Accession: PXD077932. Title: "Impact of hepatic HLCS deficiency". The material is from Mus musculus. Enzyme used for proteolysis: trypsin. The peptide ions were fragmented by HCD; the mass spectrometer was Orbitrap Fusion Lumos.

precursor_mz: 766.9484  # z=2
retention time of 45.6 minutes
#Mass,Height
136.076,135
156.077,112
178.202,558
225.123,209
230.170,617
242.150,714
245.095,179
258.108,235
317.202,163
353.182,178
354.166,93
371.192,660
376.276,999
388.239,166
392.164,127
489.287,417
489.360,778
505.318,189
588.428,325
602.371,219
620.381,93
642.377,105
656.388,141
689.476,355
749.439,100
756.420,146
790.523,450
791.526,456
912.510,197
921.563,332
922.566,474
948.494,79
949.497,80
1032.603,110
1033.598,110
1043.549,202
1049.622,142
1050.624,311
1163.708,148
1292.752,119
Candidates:
  IQELQMTTVLK(+229.16) - 99%
Error: -1.6 ppm
Bonds covered: 9 of 10
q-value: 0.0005
Source protein: Threonine synthase-like 2 (Thnsl2, Q80W22)
Protein's organism: Mus musculus
Order not fixed by the main ion series: I1-Q2
Fragment matches: 376.28 is y1; 489.36 is y2; 242.15 is b2; 371.19 is b3; 230.17 is cleaved tag; 791.53 is y5 isotope; 790.52 is y5; 689.48 is y4; 921.56 is y6; 588.43 is y3; 258.11 is internal-QE; 225.12 is b2-NH3; 353.18 is b3-H2O; 1049.62 is y7; 1033.60 is y7-NH3 isotope; 1032.60 is y7-NH3; 354.17 is b3-NH3